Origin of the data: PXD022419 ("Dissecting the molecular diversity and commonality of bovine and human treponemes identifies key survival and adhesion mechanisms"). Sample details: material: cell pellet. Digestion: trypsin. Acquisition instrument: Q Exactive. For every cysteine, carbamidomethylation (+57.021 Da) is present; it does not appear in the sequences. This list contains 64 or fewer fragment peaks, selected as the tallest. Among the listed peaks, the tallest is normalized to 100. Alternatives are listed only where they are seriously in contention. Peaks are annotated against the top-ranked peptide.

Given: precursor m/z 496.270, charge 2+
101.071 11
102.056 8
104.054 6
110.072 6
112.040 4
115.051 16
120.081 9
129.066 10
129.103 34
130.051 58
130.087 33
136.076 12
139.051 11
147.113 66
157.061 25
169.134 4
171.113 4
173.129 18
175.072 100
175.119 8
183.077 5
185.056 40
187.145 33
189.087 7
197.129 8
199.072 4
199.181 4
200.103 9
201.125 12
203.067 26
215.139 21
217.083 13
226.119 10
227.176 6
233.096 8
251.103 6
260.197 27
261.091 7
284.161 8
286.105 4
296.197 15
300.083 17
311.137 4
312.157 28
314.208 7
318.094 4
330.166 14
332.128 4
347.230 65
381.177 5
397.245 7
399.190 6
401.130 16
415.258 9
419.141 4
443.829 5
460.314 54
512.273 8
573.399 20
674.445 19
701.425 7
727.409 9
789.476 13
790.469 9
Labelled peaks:
147.113: y1 +K
260.197: y2 +I
347.230: y3 +S
460.314: y4 +L
573.399: y5 +I
674.445: y6 +T
789.476: y7 +D
203.067: b2 +DS
318.094: b3 +D
419.141: b4 +T
129.103: y1-H2O
130.087: y1-NH3
185.056: b2-H2O
300.083: b3-H2O
401.130: b4-H2O
175.072: a2
173.129: int LS-CO
187.145: int TI-CO
189.087: int DT-CO
197.129: int TI-H2O
199.072: int DT-H2O
199.181: int IL-CO
201.125: int LS
215.139: int TI
217.083: int DT
227.176: int IL
296.197: int ILS-H2O
312.157: int DTI-H2O
314.208: int ILS
330.166: int DTI
415.258: int TILS
Peptide call: DSDTILSIK [very strong, 99%]
Mods: none
Elemental formula: C42H74N10O17
Calculated monoisotopic mass: 990.5233 Da
Share of listed intensity explained: 70%
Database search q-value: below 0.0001
Order not fixed by the main ion series: D1-S2